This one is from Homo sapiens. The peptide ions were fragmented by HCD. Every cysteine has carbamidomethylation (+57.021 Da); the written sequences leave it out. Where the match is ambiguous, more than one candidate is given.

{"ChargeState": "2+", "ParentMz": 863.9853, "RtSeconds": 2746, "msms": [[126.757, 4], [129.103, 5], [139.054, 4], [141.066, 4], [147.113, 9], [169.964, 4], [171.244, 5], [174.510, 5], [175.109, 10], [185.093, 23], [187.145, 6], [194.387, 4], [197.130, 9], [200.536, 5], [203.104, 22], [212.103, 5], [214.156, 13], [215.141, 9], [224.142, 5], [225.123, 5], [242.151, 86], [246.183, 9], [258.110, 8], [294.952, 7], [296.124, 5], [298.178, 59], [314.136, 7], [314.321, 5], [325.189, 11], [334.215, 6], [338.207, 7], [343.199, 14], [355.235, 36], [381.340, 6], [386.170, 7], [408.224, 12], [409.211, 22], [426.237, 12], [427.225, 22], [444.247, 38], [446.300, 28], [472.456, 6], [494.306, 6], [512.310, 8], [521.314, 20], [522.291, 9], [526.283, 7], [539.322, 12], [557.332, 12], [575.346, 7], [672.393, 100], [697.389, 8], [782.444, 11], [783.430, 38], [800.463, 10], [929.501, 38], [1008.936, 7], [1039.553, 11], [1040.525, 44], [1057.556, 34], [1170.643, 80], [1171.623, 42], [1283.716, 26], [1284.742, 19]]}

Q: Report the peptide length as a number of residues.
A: 15 residues.

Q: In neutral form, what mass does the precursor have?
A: It is 1725.956 Da, since (m/z − 1.00728) × 2 gives that value.

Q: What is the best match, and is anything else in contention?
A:
  TTIQIIQEQPESLVK - 99%

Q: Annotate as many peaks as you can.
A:
y1-H2O	129.103
y1	147.113
a2	175.109
b2-H2O	185.093
int. TI-CO	187.145
int. TI-H2O	197.130
b2	203.104
int. IQ-CO	214.156
int. TI	215.141
int. IQ	242.151
y2	246.183
int. QE	258.110
int. PES-H2O	296.124
b3-H2O	298.178
int. PES	314.136
int. TIQ-H2O	325.189
int. TIQ	343.199
int. IQI	355.235
int. QEQ	386.170
b4-H2O	426.237
b4-NH3	427.225
b4	444.247
y4	446.300
b5-H2O	539.322
b5	557.332
y5	575.346
y6	672.393
y12-H2O^2	697.389
y7-H2O	782.444
y7-NH3	783.430
y7	800.463
y8	929.501
y9-H2O	1039.553
y9-NH3	1040.525
y9	1057.556
y10	1170.643
y11	1283.716

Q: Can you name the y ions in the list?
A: y1, y2, y4, y5, y6, y7, y8, y9, y10 and y11.

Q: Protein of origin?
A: Probable ATP-dependent RNA helicase DDX43 (DDX43, Q9NXZ2), residues 99 to 113.

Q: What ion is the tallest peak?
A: m/z 672.393 is identified as y6, representing the last 6 residues (PESLVK), charge 1+.